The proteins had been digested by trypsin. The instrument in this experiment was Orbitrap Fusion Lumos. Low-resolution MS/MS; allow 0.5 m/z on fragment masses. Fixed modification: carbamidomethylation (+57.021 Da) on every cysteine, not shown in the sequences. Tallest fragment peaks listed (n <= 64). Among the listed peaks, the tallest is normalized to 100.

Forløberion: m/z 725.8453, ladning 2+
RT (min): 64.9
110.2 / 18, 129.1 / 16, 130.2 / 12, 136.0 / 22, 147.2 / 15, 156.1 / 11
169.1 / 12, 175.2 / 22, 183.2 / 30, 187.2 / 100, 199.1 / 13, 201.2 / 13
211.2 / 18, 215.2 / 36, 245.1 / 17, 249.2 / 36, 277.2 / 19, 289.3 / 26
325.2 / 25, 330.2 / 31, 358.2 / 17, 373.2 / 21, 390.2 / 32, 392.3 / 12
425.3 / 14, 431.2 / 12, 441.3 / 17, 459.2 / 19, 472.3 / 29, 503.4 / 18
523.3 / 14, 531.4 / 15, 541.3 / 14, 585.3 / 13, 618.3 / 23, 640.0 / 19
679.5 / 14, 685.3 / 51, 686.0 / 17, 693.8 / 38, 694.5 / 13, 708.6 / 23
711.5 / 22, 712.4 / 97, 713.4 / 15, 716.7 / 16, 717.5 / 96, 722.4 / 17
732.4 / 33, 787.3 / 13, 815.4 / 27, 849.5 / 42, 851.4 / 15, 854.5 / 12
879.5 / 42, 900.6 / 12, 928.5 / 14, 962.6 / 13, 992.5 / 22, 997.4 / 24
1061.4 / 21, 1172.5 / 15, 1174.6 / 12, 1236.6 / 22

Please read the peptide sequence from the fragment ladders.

For precursor m/z 725.8453 and charge 2+: neutral mass 1449.676 Da.

y fragments, read from the C-terminus, starting with one water and one proton (19.018):
y1 175.2: +156.2 = R
y? 289.3: +114.1 = tentatively N, or G + G
y? 390.2: +100.9 = T
y? 503.4: +113.2 = L/I
y? 618.3: +114.9 = D
y? 732.4: +114.1 = N
y? 879.5: +147.1 = tentatively F, or M(+15.99)
y? 992.5: +113.0 = L/I
y? 1236.6: +244.1 = a gap consistent with D + E, or F + P, or L/I + M, or M(+15.99) + P
Between the last y ion and the whole peptide (MH+): 214.1 = a gap consistent with D + V, or L/I + T

b ions: N-terminus first, starting mass one proton (1.007):
b2 215.2: +214.2 = a gap consistent with D + V, or L/I + T
b3 330.2: +115.0 = D
b4 459.2: +129.0 = E
b? 1061.4: +602.2 = a gap, not read here

Result: [214.2]DEL[147.1]NDLT[114.1]R, incomplete where a mass is shown. I and L are not distinguished.

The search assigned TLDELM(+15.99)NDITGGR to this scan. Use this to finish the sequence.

214.2: TL, 214.132 by calculation
147.1: M(+15.99), 147.035 by calculation
114.1: GG, 114.043 by calculation
Peptide mass: 1449.677 Da (calculated).

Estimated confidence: very high, 99%
Fragment matches: y1 = 175.2; a2 = 187.2; b2 = 215.2; y3 = 289.3; b3 = 330.2; y4-17 = 373.2; y4 = 390.2; a4 = 431.2; b4-18 = 441.3; b4 = 459.2; y5 = 503.4; y6 = 618.3; y7 = 732.4; b7-18 = 815.4; y8 = 879.5; y9 = 992.5; b9 = 1061.4; y11 = 1236.6